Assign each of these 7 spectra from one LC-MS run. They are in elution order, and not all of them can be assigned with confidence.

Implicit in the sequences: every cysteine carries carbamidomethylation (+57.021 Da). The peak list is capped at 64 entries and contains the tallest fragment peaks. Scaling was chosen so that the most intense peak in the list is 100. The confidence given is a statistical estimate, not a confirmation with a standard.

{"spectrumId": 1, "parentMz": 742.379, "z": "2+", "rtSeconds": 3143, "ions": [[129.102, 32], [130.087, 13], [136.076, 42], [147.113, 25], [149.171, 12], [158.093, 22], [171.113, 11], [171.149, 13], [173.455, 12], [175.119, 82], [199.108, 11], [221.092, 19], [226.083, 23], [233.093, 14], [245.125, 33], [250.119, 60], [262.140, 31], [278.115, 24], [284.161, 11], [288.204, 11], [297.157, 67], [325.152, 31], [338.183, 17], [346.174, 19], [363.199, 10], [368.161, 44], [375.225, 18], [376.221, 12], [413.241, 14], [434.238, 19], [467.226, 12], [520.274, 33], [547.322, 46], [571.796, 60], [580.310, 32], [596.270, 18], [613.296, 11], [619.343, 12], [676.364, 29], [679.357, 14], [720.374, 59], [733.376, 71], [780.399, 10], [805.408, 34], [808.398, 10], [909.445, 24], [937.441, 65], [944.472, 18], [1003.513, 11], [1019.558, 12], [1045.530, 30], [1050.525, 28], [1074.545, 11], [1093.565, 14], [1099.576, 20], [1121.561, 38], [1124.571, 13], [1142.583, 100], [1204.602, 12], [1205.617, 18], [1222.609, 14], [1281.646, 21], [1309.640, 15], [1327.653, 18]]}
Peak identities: nothing assigned
Best candidate: no reliable match
Observed mass: 1482.743 Da

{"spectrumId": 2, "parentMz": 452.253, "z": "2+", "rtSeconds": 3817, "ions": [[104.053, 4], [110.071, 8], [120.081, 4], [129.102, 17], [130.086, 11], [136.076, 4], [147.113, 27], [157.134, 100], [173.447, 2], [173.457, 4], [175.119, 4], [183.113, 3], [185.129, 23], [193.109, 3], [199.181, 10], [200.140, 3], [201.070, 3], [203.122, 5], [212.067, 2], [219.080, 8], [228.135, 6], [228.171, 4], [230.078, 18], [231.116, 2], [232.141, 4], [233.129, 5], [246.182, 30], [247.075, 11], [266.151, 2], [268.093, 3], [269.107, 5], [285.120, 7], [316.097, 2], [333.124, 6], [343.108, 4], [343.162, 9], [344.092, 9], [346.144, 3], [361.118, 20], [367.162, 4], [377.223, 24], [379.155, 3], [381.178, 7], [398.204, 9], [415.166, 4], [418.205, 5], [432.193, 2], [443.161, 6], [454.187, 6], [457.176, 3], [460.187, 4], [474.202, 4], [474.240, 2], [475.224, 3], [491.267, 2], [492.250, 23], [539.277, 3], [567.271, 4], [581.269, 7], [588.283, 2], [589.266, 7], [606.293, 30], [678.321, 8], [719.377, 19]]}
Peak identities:
ion	m/z
y1	147.113
y2	246.182
y3	377.223
y4	492.250
y5	606.293
y6	719.377
b2	185.129
y1-H2O	129.102
y1-NH3	130.086
y2-H2O	228.171
y4-H2O	474.240
y4-NH3	475.224
y5-NH3	589.266
a2	157.134
int IN-CO	200.140
int MV-CO	203.122
int N[Deamidated]M-CO	219.080
int IN	228.135
int NN[Deamidated]	230.078
int MV	231.116
int N[Deamidated]M	247.075
int INN[Deamidated]	343.162
int N[Deamidated]MV	346.144
int NN[Deamidated]M	361.118
int NN[Deamidated]MV	460.187
int INN[Deamidated]M	474.202
immonium M	104.053
Best candidate: ALINN[Deamidated]MVK
Assignment confidence: 80%
Runners-up: ALIN[Deamidated]NMVK 15%
Positional isomers that this scan does not fully resolve.
Observed mass: 902.491 Da

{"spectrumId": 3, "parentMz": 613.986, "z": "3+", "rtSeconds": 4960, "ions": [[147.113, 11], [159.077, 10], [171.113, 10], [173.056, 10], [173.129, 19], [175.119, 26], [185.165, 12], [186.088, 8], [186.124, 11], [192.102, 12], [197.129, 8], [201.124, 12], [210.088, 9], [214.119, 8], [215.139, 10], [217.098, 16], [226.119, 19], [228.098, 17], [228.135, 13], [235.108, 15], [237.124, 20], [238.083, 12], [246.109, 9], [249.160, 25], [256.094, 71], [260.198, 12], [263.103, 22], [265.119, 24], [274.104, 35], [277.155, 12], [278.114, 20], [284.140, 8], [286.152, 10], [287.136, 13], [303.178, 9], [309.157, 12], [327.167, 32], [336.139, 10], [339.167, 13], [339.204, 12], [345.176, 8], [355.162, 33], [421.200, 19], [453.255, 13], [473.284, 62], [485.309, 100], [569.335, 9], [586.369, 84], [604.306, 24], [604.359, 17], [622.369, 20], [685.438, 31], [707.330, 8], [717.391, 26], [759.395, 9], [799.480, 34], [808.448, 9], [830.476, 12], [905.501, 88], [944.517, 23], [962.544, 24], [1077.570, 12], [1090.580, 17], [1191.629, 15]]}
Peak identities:
ion	m/z
y1	147.113
y2	260.198
y4	485.309
y5	622.369
y6	808.448
y7	905.501
y7(2+)	453.255
y9	1090.580
y10	1191.629
b2	173.056
b3	274.104
y5-NH3(2+)	303.178
b3-H2O	256.094
b4-H2O	355.162
a3	246.109
int TGQ	287.136
int PQL	339.204
int PWH	421.200
int PWHPQL	759.395
Best candidate: N[Deamidated]GTVIYTGQPWHPQLK
Assignment confidence: 98%
Calculated mass: 1838.9315 Da; Explained intensity: 38%; Observed mass: 1838.936 Da

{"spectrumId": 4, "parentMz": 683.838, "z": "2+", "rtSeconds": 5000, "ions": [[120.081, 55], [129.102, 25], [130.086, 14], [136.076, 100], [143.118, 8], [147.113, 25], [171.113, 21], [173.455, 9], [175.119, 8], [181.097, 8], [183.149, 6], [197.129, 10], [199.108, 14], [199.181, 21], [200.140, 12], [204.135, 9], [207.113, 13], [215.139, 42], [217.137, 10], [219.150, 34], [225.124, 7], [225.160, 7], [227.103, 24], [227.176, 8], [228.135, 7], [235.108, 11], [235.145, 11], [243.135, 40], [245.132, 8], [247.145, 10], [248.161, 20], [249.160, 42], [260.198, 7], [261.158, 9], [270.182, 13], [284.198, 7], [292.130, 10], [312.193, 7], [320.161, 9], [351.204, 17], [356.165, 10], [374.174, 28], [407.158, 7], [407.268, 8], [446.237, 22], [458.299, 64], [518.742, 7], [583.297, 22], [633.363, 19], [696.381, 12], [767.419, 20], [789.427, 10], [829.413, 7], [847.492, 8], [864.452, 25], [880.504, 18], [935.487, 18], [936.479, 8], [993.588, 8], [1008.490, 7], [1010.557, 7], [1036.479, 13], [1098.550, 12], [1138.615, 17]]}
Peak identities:
ion	m/z
y1	147.113
y2	204.135
y3	351.204
y7	829.413
b2	247.145
y1-H2O	129.102
y1-NH3	130.086
a2	219.150
int YQD	407.158
immonium F	120.081
immonium Y	136.076
Best candidate: FVYQDTYVFGK
Assignment confidence: 75%
Observed mass: 1365.661 Da

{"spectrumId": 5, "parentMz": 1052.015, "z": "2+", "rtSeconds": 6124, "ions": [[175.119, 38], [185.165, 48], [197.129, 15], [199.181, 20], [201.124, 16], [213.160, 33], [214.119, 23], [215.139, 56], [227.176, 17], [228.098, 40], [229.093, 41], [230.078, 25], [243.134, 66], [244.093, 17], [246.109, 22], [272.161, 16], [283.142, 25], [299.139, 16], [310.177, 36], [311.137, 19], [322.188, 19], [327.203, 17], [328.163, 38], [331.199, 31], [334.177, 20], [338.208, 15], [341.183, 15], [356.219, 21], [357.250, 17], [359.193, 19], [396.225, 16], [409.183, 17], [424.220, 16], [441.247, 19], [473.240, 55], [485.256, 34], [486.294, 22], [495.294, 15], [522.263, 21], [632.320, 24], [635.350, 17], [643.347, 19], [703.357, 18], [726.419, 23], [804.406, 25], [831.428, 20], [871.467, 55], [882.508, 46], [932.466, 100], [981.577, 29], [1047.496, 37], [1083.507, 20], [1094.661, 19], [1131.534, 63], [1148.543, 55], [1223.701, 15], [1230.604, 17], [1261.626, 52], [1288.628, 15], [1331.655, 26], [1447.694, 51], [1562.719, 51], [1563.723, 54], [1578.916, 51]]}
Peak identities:
ion	m/z
y1	175.119
y2	322.188
y3	485.256
y4	632.320
y5	703.357
y6	804.406
y8	932.466
y9	1047.496
y10	1148.543
y11	1261.626
y13	1447.694
y14	1562.719
b2	213.160
b3	327.203
b4	441.247
b3-NH3	310.177
b4-NH3	424.220
a2	185.165
int N[Deamidated]GA	244.093
int VNN	328.163
y14+i	1563.723
Best candidate: LVNNVDGELTN[Deamidated]GATAFYFR as its M+1 isotope
Assignment confidence: 90%
Calculated mass: 2101.0116 Da; Explained intensity: 41%; Observed mass: 2102.015 Da (M+1 peak)

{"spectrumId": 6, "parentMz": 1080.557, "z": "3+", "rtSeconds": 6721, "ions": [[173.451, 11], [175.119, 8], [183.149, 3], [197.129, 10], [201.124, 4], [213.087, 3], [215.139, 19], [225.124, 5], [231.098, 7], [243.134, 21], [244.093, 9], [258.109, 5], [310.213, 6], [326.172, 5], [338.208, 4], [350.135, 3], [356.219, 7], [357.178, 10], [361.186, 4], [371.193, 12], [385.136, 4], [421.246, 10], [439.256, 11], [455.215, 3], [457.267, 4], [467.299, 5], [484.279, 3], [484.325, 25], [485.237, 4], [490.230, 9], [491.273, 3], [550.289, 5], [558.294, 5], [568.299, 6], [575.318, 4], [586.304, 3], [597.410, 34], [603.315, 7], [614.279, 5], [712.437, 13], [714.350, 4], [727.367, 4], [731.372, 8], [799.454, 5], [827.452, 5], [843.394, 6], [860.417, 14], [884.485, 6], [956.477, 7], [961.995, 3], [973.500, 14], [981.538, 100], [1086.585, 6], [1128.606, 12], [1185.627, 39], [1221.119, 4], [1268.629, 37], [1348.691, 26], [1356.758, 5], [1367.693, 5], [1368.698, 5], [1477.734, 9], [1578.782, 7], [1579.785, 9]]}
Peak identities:
ion	m/z
y7	799.454
b7	827.452
b12	1356.758
b17(2+)	961.995
b22(2+)	1221.119
y2-NH3	201.124
Best candidate: VLREDTILVSVMHANN[Deamidated]EVGSFQPIEEIAK
Assignment confidence: 15%
Runners-up: VLREDTILVSVMHAN[Deamidated]NEVGSFQPIEEIAK 15%
Positional isomers that this scan does not fully resolve.
Observed mass: 3238.649 Da

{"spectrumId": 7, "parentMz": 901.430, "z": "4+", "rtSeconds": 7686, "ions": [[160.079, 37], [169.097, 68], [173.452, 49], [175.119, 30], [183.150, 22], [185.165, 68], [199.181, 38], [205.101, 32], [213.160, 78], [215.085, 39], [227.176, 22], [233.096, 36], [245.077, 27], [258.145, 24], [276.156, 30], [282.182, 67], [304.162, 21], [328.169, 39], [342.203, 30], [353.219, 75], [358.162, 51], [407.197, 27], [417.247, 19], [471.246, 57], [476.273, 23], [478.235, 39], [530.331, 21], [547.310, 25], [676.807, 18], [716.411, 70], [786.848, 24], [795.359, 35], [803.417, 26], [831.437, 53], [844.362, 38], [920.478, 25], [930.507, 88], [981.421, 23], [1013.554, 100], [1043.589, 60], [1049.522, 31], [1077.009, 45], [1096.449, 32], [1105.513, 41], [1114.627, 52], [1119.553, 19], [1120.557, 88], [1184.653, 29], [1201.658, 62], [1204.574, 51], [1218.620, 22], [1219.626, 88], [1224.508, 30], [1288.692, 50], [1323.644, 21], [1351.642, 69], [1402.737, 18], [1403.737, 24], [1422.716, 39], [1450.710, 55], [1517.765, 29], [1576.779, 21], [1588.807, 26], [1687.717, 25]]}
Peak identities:
ion	m/z
y2	276.156
y3	407.197
y4	478.235
y7	795.359
y9	981.421
y10	1096.449
y11	1224.508
y12(2+)	676.807
y14(2+)	786.848
y15	1687.717
y15(2+)	844.362
y20(2+)	1077.009
b2	233.096
b9	1105.513
b10	1204.574
b11	1351.642
b12	1450.710
y2-H2O	258.145
b2-H2O	215.085
b3-H2O	328.169
a2	205.101
a11	1323.644
a12	1422.716
int PAL	282.182
int LLD	342.203
int PALA	353.219
Best candidate: MTLLDDMREVFVPALALN[Deamidated]GYKQDADSTEAMEK
Assignment confidence: 90%
Calculated mass: 3601.6990 Da; Explained intensity: 38%; Observed mass: 3601.691 Da

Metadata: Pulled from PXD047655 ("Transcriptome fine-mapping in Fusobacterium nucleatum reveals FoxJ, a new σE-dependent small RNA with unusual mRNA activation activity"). The material is from Fusobacterium nucleatum subsp. nucleatum ATCC 23726. Sample conditions: strain: ATCC 23726; material: cells; genome: NZ_CP028109.1. Proteolysis: trypsin. Mass spectrometer: Orbitrap Fusion. Fragmentation method: HCD.